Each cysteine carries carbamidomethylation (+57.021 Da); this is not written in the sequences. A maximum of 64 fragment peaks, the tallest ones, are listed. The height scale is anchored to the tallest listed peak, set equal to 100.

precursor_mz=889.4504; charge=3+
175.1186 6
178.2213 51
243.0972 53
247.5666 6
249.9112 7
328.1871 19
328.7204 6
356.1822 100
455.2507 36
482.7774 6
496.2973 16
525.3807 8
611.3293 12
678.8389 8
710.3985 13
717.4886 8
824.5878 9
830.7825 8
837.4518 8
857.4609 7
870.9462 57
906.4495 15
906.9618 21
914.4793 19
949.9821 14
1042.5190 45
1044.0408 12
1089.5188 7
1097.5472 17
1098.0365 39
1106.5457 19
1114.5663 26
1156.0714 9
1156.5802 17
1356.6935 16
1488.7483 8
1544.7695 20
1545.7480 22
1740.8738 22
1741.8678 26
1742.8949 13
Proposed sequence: (ac)-AELVQGQSAPVGMK(gg)AEGFVDALHR - secure
Modified residues: acetylation on the N-terminus and a diglycine remnant of ubiquitin on K14
Calculated monoisotopic mass: 2665.3282 Da
Error: +0.4 ppm
Bonds covered: 16 of 23
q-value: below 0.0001
Organism: Homo sapiens
Order taken from the database: A1-E2, G6-Q7, P10-V11, G12-M13, A15-E16, A21-H23
Annotated peaks: 175.1186 = y1; 243.0972 = b2; 328.1871 = a3; 356.1822 = b3; 455.2507 = b4; 496.2973 = y4; 611.3293 = y5; 710.3985 = y6; 857.4609 = y7; 870.9462 = y15(2+); 906.4495 = y16(2+); 914.4793 = y8; 949.9821 = y17(2+); 1042.5190 = y19(2+); 1097.5472 = y10-NH3; 1098.0365 = y20-NH3(2+); 1106.5457 = y20(2+); 1114.5663 = y10; 1156.0714 = y21(2+); 1156.5802 = y21(2+)+i; 1356.6935 = y11; 1544.7695 = y13; 1740.8738 = y15; 1741.8678 = y15+i

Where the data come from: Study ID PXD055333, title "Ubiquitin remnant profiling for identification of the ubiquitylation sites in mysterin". Sample organism: Homo sapiens. Sample conditions: strain: HEK293T; material: cells; genotype: mysterin RING finger and ATPase mutant (H4014N/K2426A/K2775A) overexpression; extract: K-ε-GG ubiquitin remnant peptide enrichment. Digestion protease: trypsin. The mass spectrometer used was Orbitrap Fusion Lumos, with HCD as the fragmentation method.